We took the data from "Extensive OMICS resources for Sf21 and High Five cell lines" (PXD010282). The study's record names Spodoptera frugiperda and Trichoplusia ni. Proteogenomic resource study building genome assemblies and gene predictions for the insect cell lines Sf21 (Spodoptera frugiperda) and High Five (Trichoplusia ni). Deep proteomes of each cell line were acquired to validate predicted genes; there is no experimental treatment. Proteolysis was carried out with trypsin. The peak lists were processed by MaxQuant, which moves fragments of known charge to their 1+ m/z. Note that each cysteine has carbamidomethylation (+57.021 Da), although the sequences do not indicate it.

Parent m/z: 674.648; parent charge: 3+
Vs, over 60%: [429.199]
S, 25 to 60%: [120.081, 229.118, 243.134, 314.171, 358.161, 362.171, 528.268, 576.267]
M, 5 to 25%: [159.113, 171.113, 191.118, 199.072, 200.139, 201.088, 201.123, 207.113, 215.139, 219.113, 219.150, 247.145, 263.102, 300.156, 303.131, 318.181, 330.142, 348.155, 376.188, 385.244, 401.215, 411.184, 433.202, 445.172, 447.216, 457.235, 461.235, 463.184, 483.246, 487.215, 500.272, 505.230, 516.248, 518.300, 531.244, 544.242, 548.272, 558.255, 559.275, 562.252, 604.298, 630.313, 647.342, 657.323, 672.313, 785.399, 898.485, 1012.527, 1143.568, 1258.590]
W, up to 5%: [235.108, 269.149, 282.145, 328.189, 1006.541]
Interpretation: FSSVDDIDMNILCDHLK
Assignment confidence: 0.90
Mods: only the fixed ones
Elemental formula: C86H136N22O30S2
Calculated mass: 2020.9234 Da
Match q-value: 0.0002
Protein's organism: Trichoplusia ni
Neutral mass: 2020.922 Da
Order taken from the database: F1-S2, S3-I7, C13-K17
Peaks accounted for:
y(5) 672.313
y(6) 785.399
y(7) 898.485
y(8) 1012.527
y(9) 1143.568
y(10) 1258.590
b(2) 235.108
a(2) 207.113
immonium F 120.081